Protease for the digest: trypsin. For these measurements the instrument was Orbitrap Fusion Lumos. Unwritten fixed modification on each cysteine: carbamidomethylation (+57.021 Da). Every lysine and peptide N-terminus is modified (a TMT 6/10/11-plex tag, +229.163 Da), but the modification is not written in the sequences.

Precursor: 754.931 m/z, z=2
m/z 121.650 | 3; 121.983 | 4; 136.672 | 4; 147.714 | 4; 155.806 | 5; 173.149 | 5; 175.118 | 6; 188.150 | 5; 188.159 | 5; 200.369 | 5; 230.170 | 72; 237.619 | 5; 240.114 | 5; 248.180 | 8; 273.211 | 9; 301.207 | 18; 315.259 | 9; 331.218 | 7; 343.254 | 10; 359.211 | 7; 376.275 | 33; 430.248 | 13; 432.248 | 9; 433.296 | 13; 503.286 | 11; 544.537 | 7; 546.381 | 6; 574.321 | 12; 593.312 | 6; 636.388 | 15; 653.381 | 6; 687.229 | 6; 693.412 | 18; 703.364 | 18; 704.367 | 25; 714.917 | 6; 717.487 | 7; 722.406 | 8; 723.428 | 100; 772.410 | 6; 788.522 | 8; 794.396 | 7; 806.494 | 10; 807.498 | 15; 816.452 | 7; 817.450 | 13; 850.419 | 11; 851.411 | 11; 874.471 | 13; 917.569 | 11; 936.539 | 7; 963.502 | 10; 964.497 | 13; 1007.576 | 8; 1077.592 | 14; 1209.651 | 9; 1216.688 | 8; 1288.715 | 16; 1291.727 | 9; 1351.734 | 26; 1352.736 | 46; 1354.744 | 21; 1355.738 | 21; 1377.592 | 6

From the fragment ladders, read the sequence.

At charge 2+, a precursor m/z of 754.931 gives a neutral mass of 1507.847 Da.

y ladder (C-terminus first), start = water + proton (19.018):
y1 376.275: +357.257 = K(+229.16)
y3 636.388: +260.113 = maybe L/I + M(+15.99), or P + Y; order not shown
y4 693.412: +57.024 = G
y5 806.494: +113.082 = L/I
Gap from the last y ion to MH+: 702.36 = unidentified residues

b series from the N-terminal end, starting value H+ (1.007):
b1 301.207: +300.200 = A with the terminal +229.16
b2 432.248: +131.041 = M
b3 503.286: +71.038 = A
b4 574.321: +71.035 = A
b5 703.364: +129.043 = E
b6 816.452: +113.088 = L/I

Partial sequence: AMAAELG[260.113]K. I and L are not distinguished.

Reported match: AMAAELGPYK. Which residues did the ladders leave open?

The gap of 260.113 is PY, calculated 260.116.
Its calculated mass is 1507.847 Da, and the precursor gives 1507.847.

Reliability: almost certain
Assignments: 230.170 (cleaved tag) | 273.211 (a1) | 301.207 (b1) | 376.275 (y1) | 432.248 (b2) | 503.286 (b3) | 574.321 (b4) | 636.388 (y3) | 693.412 (y4) | 703.364 (b5) | 806.494 (y5) | 816.452 (b6)
Likely interfering peptide: EAYEAGLIGK, charge 2, m/z 754.94; its peaks: 430.248 (b2) | 433.296 (y2) | 546.381 (y3) | 593.312 (b3) | 850.419 (b6) | 963.502 (b7)